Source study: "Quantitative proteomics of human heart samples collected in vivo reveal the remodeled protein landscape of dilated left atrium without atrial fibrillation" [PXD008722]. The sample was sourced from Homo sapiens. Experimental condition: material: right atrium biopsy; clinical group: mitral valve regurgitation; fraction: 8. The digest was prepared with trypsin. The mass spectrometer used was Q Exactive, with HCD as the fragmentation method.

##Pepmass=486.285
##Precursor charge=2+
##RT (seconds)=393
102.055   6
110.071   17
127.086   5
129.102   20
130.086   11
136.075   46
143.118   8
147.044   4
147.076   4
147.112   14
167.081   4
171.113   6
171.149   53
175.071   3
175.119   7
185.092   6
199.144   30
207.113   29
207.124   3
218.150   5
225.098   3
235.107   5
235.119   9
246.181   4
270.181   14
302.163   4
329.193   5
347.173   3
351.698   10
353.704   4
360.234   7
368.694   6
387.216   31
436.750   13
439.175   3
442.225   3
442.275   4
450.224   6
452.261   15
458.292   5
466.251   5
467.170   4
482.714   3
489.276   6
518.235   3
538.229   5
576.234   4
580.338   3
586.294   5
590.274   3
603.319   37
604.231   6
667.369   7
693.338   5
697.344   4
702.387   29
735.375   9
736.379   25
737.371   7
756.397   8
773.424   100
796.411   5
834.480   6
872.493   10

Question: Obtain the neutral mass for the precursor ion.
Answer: Take the m/z, subtract 1.00728, multiply what remains by 2, and you get 970.555 Da.

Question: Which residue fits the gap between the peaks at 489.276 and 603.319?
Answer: Difference 114.043, in line with asparagine (N) (residue mass 114.043).

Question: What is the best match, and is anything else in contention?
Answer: VVAVNEKGR, firm, 99%

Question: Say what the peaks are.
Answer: 102.055 [imm. E], 143.118 [internal-VA-CO], 171.113 [internal-VA], 171.149 [a(2)], 175.119 [y(1)], 199.144 [b(2)], 270.181 [b(3)], 302.163 [y(5)²⁺], 351.698 [y(6)²⁺], 360.234 [y(3)], 387.216 [y(7)²⁺], 436.750 [y(8)²⁺], 489.276 [y(4)], 586.294 [y(5)-NH3], 603.319 [y(5)], 702.387 [y(6)], 756.397 [y(7)-NH3], 773.424 [y(7)], 872.493 [y(8)]

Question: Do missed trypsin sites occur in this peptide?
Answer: Yes: after K7 (1 in all).